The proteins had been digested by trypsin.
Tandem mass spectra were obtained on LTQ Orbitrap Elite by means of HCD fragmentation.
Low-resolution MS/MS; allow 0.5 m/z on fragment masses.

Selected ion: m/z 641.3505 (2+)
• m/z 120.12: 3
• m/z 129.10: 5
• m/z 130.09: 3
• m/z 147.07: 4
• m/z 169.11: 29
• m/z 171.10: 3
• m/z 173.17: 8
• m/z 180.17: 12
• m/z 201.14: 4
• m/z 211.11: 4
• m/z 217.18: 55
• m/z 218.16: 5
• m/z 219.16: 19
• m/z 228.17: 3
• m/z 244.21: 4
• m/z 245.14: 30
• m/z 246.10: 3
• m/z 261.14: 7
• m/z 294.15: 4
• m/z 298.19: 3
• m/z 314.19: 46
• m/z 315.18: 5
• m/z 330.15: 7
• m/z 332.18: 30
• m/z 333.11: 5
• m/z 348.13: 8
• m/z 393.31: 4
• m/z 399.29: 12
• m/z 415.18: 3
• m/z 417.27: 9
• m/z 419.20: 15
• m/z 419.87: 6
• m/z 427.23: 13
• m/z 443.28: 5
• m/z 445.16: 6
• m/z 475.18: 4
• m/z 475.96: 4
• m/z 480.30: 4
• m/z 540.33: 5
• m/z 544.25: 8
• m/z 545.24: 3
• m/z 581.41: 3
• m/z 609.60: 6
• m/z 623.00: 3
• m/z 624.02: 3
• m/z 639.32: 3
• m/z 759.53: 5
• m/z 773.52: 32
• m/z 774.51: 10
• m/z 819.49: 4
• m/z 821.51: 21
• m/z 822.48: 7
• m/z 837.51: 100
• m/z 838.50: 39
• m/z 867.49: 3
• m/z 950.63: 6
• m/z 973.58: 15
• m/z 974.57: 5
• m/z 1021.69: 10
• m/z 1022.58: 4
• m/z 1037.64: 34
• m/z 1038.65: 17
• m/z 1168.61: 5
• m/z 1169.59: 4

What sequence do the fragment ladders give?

The precursor, m/z 641.3505 with charge state 2+, has neutral mass 1280.686 Da.

y series, C-terminal residue first, counted from water plus a proton (19.018):
y1 147.07: +128.05 = K/Q
y2 294.15: +147.08 = F
y3 393.31: +99.16 = V
y4 540.33: +147.02 = maybe F, or M(+15.99)
y5 639.32: +98.99 = V
y7 837.51: +198.19 = a gap consistent with P + T, or V + V
y8 950.63: +113.12 = L/I
y9 1037.64: +87.01 = S
y10 1168.61: +130.97 = M
Step from the last y ion to MH+: 113.08 = L/I

The b-ion series, read from the N-terminus, with a start of 1.007 (one proton):
b2 245.14: +244.13 = a gap consistent with D + E, or F + P, or L/I + M, or M(+15.99) + P
b3 332.18: +87.04 = S
b4 445.16: +112.98 = L/I

These singly charged ions give only part of the sequence: LMSL(198.19 Da)V(147.02 Da)VF(K/Q). I and L are not distinguished.

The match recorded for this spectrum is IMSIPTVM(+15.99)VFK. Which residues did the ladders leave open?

PT weighs 198.100, for the gap of 198.19.
M(+15.99) weighs 147.035, for the gap of 147.02.
Peptide mass: 1280.687 Da (calculated).

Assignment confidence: 99%
Fragment assignments: 147.07 y1 +K, 294.15 y2 +F, 393.31 y3 +V, 540.33 y4 +M(+15.99), 639.32 y5 +V, 837.51 y7 +PT, 419.20 y7++, 950.63 y8 +I, 475.96 y8++, 1037.64 y9 +S, 1168.61 y10 +M, 245.14 b2 +IM, 332.18 b3 +S, 445.16 b4 +I, 129.10 y1-H2O, 819.49 y7-H2O, 314.19 b3-H2O, 427.23 b4-H2O, 217.18 a2, 417.27 a4, 120.12 imm. F, 838.50 y7 isotope, 1038.65 y9 isotope, 1169.59 y10 isotope